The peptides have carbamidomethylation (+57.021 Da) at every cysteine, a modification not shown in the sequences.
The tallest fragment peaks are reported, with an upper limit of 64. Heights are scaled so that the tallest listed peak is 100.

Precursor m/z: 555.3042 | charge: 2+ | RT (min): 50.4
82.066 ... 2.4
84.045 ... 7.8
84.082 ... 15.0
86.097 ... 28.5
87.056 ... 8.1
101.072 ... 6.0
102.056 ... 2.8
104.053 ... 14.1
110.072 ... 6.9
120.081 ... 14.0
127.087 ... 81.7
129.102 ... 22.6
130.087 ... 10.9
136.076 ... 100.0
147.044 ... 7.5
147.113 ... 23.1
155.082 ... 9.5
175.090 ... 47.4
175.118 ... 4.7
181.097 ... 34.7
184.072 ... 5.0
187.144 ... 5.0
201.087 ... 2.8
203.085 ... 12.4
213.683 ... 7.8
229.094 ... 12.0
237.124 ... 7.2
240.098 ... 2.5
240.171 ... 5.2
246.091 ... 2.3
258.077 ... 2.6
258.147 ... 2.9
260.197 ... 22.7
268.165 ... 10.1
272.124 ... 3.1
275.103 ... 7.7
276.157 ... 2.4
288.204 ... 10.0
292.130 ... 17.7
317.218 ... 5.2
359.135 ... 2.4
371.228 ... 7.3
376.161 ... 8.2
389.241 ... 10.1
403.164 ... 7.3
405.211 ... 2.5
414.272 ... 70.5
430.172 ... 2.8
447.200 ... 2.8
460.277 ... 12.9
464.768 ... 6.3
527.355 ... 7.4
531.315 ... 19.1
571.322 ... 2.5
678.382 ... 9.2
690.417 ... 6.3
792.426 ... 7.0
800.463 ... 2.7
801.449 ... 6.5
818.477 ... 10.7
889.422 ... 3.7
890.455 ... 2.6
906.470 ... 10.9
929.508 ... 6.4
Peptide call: YQQYLPGIK - firm, 99%
Modified residues: none; Elemental formula: C53H80N12O14; Calculated monoisotopic mass: 1108.5917 Da; Mass error: +1.9 ppm; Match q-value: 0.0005; Neutral mass: 1108.594 Da; Order not shown by the fragments: Y1-Q2
Labelled peaks:
| m/z | ion |
|---|---|
| 84.045 | imm(Q-NH3) |
| 84.082 | imm(K-NH3) |
| 86.097 | imm(L/I) |
| 101.072 | imm(Q) |
| 127.087 | internal PG-CO |
| 129.102 | y1-H2O |
| 130.087 | y1-NH3 |
| 136.076 | imm(Y) |
| 147.113 | y1 |
| 155.082 | internal PG |
| 260.197 | y2 |
| 268.165 | internal LPG |
| 275.103 | b2-NH3 |
| 292.130 | b2 |
| 317.218 | y3 |
| 403.164 | b3-NH3 |
| 405.211 | internal QYL |
| 414.272 | y4 |
| 527.355 | y5 |
| 690.417 | y6 |
| 801.449 | y7-NH3 |
| 818.477 | y7 |
| 929.508 | y8-NH3 |
Likely co-fragmented peptide: AMNNFAAELK, 2+, precursor 554.78. Ions: b2 203.085, y3 389.241, y4 460.277, y5 531.315, y6 678.382, y7 792.426, y8 906.470

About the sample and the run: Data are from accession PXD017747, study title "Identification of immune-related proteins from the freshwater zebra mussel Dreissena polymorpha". Species: Dreissena polymorpha. The digest was prepared with trypsin. Measured on Q Exactive HF.